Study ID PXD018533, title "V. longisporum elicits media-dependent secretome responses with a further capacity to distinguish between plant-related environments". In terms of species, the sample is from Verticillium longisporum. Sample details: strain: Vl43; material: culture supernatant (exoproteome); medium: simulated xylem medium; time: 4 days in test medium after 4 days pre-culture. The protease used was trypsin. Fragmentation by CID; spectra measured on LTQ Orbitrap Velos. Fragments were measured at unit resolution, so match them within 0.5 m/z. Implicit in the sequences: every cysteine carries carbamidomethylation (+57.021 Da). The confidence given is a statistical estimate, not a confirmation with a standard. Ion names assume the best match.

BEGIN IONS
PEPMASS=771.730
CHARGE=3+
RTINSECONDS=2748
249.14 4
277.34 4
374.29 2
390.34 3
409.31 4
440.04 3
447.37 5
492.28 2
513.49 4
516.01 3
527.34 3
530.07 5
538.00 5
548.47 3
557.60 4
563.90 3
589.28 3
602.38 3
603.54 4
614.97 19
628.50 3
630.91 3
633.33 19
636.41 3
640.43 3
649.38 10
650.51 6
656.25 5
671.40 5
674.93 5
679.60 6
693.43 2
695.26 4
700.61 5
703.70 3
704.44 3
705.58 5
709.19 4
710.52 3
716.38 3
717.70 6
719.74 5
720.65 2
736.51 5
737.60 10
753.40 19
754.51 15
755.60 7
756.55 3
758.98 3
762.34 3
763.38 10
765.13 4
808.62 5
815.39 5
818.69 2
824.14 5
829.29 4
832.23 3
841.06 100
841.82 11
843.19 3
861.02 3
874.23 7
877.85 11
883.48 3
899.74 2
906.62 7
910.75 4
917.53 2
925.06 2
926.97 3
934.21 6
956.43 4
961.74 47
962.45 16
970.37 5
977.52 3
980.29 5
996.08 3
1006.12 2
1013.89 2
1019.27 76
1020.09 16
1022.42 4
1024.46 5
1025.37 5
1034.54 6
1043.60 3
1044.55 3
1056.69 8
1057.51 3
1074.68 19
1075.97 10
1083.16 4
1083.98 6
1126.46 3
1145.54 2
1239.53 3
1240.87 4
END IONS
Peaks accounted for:
- 374.29: y(4)
- 548.47: y(6)
- 633.33: b(6)
- 649.38: y(7)
- 841.06: y(18)^2
- 906.62: y(10)
- 961.74: b(20)-18^2
- 977.52: y(11)
- 1056.69: y(12)-18
- 1057.51: y(12)-18 M+1
- 1074.68: y(12)
What it could be:
  (+27.99)-GNSCSVPVPVTIPAGTVTSSGAVK | 85%
Monoisotopic mass: 2312.1682 Da
Explained intensity: 30%
Bonds covered: 7 of 23
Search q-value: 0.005
Measured neutral mass: 2312.168 Da
Residues whose order the peaks leave open: G1-V6, P7-I12, G15-V17, G21-K24